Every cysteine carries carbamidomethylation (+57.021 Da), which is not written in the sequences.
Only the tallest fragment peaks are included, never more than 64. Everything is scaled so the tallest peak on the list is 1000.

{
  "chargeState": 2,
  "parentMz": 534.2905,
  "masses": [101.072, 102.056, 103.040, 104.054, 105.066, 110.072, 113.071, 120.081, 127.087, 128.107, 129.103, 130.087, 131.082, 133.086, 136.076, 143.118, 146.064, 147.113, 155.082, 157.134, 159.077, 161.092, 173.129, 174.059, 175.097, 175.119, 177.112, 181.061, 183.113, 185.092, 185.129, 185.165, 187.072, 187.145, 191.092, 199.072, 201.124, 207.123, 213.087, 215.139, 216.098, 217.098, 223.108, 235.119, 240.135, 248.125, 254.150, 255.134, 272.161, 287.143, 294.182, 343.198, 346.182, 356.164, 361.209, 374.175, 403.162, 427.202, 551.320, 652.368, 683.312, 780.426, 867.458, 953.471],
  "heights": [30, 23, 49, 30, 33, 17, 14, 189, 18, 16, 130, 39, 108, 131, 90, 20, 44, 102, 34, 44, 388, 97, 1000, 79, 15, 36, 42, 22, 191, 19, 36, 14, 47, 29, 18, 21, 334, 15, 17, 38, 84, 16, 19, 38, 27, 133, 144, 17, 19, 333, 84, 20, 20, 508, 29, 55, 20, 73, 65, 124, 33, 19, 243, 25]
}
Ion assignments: {"a2": 173.13, "internal TG": 159.08, "b2": 201.12, "y8": 867.46, "b2-H2O": 183.11, "immonium F": 120.08, "y1-H2O": 129.10, "y6": 652.37, "internal TG-CO": 131.08, "y1": 147.11, "y2": 294.18, "internal SQ": 216.10, "y5": 551.32, "y1-NH3": 130.09, "immonium Q": 101.07, "y7": 780.43}
ID: SLSQTGSLFK
Confidence in the match: firm
Competing matches: -
Mods: none | Formula: C47H78N12O16 | Theoretical neutral mass: 1066.5659 Da | Precursor mass error: +0.5 ppm | Explained intensity: 54% | Bonds covered: 6 of 9 | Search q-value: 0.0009 | Protein match: Small ribosomal subunit protein mS29 (Dap3, Q9ER88) | Location: 302-311 | Neutral mass: 1066.566 Da | Termini: one end was not made by the enzyme

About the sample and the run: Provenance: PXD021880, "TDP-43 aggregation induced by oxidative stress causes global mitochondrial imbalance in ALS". Sample source (organism): Mus musculus. Proteolysis was carried out with trypsin. Mass spectrometer: Q Exactive HF. Fragment m/z values are singly charged equivalents where a charge could be assigned, and as recorded otherwise.